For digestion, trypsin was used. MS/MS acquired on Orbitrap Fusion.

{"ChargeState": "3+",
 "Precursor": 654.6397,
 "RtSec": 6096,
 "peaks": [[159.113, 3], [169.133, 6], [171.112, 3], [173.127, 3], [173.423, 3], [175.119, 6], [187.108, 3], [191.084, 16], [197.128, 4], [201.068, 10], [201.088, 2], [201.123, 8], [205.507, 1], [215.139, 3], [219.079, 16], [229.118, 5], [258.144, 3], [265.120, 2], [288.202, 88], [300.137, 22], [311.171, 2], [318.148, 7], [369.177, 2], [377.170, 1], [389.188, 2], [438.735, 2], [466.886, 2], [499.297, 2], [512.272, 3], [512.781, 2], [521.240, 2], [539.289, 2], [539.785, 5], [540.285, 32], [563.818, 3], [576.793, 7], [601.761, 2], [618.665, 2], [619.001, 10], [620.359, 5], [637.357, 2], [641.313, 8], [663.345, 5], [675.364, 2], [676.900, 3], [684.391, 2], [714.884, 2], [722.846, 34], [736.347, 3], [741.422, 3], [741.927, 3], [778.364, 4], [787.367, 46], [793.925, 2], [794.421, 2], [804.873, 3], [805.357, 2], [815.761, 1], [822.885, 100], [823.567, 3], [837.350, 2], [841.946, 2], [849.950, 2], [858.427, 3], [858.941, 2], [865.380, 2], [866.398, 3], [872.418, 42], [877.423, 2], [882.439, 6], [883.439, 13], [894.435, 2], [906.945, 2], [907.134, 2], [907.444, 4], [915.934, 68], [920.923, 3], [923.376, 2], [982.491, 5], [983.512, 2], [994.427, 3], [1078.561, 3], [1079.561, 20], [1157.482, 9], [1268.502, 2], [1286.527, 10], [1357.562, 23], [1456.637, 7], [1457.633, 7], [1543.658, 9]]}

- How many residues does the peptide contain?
  It contains 16 residues.

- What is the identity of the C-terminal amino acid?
  Arginine (R).

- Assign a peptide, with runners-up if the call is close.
  - MSVAEYEEFGRPYDLR (prob. 0.99)

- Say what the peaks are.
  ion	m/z
SV-28 internal	159.113
VA internal	171.112
y1	175.119
SV internal	187.108
a2	191.084
b2-18	201.068
AE internal	201.088
DL-28 internal	201.123
b2	219.079
DL internal	229.118
SVA internal	258.144
y2	288.202
b3-18	300.137
b3	318.148
b4	389.188
y7^2+	438.735
y8^2+	512.272
y9^2+	576.793
y10^2+	641.313
y5	663.345
y11^2+	722.846
y12-18^2+	778.364
y12^2+	787.367
y13^2+	822.885
y14^2+	872.418
y15^2+	915.934

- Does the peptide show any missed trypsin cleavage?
  Zero missed sites.

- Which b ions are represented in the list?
  b2, b3 and b4.

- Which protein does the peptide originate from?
  Uroporphyrinogen decarboxylase (ABID13_002836, A0A3E2VSA2, Enterocloster citroniae), residues 201 to 216 (shared; other genes: 1).